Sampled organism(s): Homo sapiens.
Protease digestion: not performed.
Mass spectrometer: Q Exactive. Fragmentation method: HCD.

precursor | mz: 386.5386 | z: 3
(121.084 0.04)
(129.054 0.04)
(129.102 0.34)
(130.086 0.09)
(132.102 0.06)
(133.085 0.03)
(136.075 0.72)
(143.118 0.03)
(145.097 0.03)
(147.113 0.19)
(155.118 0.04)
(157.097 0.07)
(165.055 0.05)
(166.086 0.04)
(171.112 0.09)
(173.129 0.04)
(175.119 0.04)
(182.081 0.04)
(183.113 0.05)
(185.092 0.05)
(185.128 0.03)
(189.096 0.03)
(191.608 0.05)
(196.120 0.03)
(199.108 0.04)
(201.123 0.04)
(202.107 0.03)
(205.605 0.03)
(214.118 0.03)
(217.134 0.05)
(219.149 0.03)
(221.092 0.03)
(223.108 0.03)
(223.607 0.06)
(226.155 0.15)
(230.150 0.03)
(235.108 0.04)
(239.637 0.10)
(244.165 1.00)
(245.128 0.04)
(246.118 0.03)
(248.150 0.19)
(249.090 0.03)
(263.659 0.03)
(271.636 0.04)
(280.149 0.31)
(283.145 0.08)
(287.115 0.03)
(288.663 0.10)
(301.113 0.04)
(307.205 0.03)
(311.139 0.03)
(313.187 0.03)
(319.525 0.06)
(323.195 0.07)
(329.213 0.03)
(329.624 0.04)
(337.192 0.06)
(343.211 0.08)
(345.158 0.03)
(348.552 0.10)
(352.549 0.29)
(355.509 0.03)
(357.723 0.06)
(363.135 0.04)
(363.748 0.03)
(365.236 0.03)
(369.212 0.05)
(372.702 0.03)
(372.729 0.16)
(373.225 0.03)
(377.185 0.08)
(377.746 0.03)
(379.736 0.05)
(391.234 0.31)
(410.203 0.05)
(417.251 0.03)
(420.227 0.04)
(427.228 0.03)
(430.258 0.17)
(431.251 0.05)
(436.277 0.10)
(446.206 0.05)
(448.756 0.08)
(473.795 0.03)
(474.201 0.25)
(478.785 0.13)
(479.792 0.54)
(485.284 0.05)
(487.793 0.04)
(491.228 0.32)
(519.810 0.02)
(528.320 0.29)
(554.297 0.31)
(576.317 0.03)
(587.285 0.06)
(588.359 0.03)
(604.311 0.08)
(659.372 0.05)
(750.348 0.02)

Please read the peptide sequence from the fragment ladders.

Charge 3+ and m/z 386.5386 put the neutral mass of the precursor at 1156.594 Da.

Beginning at water plus a proton (19.018), read the y ions from the C-terminus:
y1 147.113: +128.095 = K
y2 244.165: +97.052 = P
y3 391.234: +147.069 = F
y4 554.297: +163.063 = Y
Between the last y ion and the whole peptide (MH+): 603.30 = residues left unassigned

b ladder as read from the N-terminus, with a proton (1.007) as the base:
b2 230.150: +229.143 = a gap that fits K + T (order open)
b3 377.185: +147.035 = M(+15.99)
b4 491.228: +114.043 = N
b5 604.311: +113.083 = L/I

The steps fix [229.143 Da]M(+15.99)NLYFPK, where a mass stands for residues that they leave open. Any L could be I.

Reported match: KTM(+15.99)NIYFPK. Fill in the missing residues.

The gap of 229.143 is KT, calculated 229.143.
Calculated mass 1156.595 Da; observed 1156.594 Da.

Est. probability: 99%
Annotated peaks: y1 147.11, y2 244.17, y3 391.23, y3(2+) 196.12, y4 554.30, b2 230.15, b3 377.19, b3(2+) 189.10, b4 491.23, b4(2+) 246.12, b5 604.31, y1-H2O 129.10, y1-NH3 130.09, y2-H2O 226.16, y3-H2O 373.23, b3-CH4SO 313.19, b4-CH4SO 427.23, b4-NH3 474.20, b5-NH3 587.29, b6-NH3 750.35, a5 576.32, internal-TM(+15.99)N 363.14, immonium Y 136.08